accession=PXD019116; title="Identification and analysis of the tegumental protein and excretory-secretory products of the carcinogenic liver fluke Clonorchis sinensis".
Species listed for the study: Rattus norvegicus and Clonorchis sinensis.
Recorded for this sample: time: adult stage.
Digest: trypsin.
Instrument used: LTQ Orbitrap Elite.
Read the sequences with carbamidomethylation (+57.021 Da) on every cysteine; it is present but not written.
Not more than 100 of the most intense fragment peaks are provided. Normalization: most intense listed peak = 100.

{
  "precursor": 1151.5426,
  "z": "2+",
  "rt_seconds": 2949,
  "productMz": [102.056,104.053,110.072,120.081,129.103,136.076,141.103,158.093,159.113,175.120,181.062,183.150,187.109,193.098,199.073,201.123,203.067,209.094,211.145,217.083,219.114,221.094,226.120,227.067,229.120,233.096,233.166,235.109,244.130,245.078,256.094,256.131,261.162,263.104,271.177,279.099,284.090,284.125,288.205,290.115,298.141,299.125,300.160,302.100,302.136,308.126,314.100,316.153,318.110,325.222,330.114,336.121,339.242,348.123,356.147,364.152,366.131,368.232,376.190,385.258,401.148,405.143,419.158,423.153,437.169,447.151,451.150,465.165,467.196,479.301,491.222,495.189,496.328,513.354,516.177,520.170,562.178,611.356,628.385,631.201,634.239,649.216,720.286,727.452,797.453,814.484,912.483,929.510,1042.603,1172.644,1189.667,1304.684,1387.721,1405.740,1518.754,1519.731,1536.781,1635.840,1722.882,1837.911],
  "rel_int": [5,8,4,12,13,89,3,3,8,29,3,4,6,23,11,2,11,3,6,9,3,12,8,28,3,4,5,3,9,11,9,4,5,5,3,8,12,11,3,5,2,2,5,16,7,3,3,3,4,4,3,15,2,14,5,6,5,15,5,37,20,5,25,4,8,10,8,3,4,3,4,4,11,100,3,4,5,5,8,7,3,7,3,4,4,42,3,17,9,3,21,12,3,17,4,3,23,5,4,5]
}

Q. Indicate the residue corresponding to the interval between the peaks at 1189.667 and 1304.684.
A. A residue mass of 115.027, that of aspartate (D), matches the observed gap of 115.017.

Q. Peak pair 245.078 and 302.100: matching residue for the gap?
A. The gap comes to 57.022. The residue that fits is glycine (G), residue mass 57.021.

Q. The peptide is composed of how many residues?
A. The peptide is 20 residues long.

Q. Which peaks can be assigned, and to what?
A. 175.120: y1+, 288.205: y2+, 385.258: y3+, 513.354: y4+, 628.385: y5+, 727.452: y6+, 814.484: y7+, 929.510: y8+, 1042.603: y9+, 1189.667: y10+, 1304.684: y11+, 1405.740: y12+, 1536.781: y13+, 1635.840: y14+, 1722.882: y15+, 1837.911: y16+, 245.078: b2+, 302.100: b3+, 465.165: b4+, 158.093: y1-NH3+, 271.177: y2-NH3+, 368.232: y3-NH3+, 496.328: y4-NH3+, 611.356: y5-NH3+, 797.453: y7-NH3+, 912.483: y8-NH3+, 1172.644: y10-NH3+, 1387.721: y12-H2O+, 227.067: b2-H2O+, 284.090: b3-H2O+, 447.151: b4-H2O+, 562.178: b5-H2O+, 649.216: b6-H2O+, 102.056: a1+, 217.083: a2+, 437.169: a4+, 159.113: int. SV-CO, 183.150: int. PL-CO, 187.109: int. SV, 193.098: int. GY-CO, 201.123: int. ID-CO, 203.067: int. DS, 211.145: int. PL, 221.094: int. GY, 229.120: int. ID, 233.096: int. MT, 233.166: int. FI-CO, 235.109: int. DF-CO, 244.130: int. DK, 261.162: int. FI, 263.104: int. DF, 279.099: int. YD, 284.125: int. DSV-H2O, 298.141: int. IDS-H2O, 302.136: int. DSV, 316.153: int. IDS, 330.114: int. MTD-H2O, 336.121: int. DGY, 339.242: int. KPL, 348.123: int. MTD, 364.152: int. TDF, 366.131: int. YDS, 376.190: int. DFI, 423.153: int. GYDS, 451.150: int. DGYD, 104.053: immonium M, 120.081: immonium F, 136.076: immonium Y

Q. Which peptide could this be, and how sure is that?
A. EDGYDSVMTDFIDSVDKPLR 99%

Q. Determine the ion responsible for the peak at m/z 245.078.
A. mz=245.078; ion=b2+; description=the first 2 residues (ED), charge 1+

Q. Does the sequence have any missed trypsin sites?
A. No missed cleavages.